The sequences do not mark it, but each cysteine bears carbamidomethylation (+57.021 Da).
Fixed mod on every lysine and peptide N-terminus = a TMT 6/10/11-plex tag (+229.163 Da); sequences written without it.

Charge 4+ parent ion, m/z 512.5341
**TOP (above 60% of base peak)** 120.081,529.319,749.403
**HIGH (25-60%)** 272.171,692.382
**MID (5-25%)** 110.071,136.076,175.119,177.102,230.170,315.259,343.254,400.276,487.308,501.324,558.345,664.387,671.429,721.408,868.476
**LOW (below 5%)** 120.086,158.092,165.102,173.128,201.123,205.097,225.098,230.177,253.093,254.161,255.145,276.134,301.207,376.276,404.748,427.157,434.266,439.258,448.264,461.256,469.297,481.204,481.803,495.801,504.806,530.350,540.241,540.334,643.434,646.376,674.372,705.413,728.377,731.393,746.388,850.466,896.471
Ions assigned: y1 = 175.119 | y2 = 272.171 | b1 = 301.207 | b2 = 400.276 | b3 = 487.308 | b4 = 558.345 | b5 = 671.429 | b6^2 = 404.748 | b7^2 = 448.264 | b8^2 = 504.806 | y1-NH3 = 158.092 | y2-H2O = 254.161 | y2-NH3 = 255.145 | b3-H2O = 469.297 | b4-H2O = 540.334 | b7-H2O^2 = 439.258 | b8-H2O^2 = 495.801 | a4 = 530.350 | a5 = 643.434 | internal SSHD = 427.157 | internal HDLD = 481.204 | immonium H = 110.071 | tag ion = 230.170
Candidate: AVSAIHSLLSSHDLDPR, 99%
Bond coverage: 10 of 16; Measured neutral mass: 2046.107 Da; Stretches of unproven order: L9-D15

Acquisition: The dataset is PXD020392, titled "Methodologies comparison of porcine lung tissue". Taxonomy: Sus scrofa domesticus. Experimental condition: material: lung tissue; tmt mix: control and hydrogen sulfide inhalation lung samples; fraction: fraction 4. Proteins were subjected to digestion with trypsin. Setup: Orbitrap Fusion Lumos, HCD.